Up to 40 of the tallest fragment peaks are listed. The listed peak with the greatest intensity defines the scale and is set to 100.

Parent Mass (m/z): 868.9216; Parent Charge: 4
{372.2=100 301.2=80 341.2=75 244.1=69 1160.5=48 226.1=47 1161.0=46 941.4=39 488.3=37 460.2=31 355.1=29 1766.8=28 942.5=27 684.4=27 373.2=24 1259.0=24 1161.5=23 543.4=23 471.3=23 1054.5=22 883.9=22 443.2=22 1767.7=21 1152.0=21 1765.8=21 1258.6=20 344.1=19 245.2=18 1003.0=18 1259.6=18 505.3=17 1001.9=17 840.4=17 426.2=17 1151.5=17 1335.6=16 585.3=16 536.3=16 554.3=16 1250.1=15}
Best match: NEGAVPQDFPVPFAHTPSFVGSHITGYDNMLK (confidence 90%)
PTMs: none
Monoisotopic mass: 3471.6558 Da
Precursor mass error: +0.4 ppm
Intensity explained: 62%
Bond coverage: 12 of 31
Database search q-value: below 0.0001
Protein: Nitrogenase molybdenum-iron protein beta chain (nifK, O84930)
Position in protein: 170-201
Precursor neutral mass: 3471.657 Da
Order taken from the database: N1-E2, P6-V11, P12-A14, H15-T16, P17-V20, G21-H23, G26-D28, N29-K32
Interpreted peaks:
y4: 505.3
y7: 840.4
y8: 941.4
y9: 1054.5
y12: 1335.6
y16: 1765.8
y16 2+: 883.9
y18 2+: 1003.0
y21 2+: 1160.5
b2: 244.1
b3: 301.2
b4: 372.2
b5: 471.3
y4-NH3: 488.3
b2-H2O: 226.1
b4-NH3: 355.1
a4: 344.1
a5: 443.2
y21-NH3 2+ or y21-H2O 2+: 1151.5
b4 isotope: 373.2
y8 isotope: 942.5
y16 isotope: 1766.8

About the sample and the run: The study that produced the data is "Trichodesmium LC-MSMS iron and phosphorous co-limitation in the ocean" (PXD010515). Sampled organism(s): Trichodesmium erythraeum IMS101. Recorded for this sample: strain: IMS101. Digestion of the proteins employed trypsin. The mass spectrometer used for acquisition was Orbitrap Fusion. Fragment masses are of low resolution, good to about 0.5 m/z.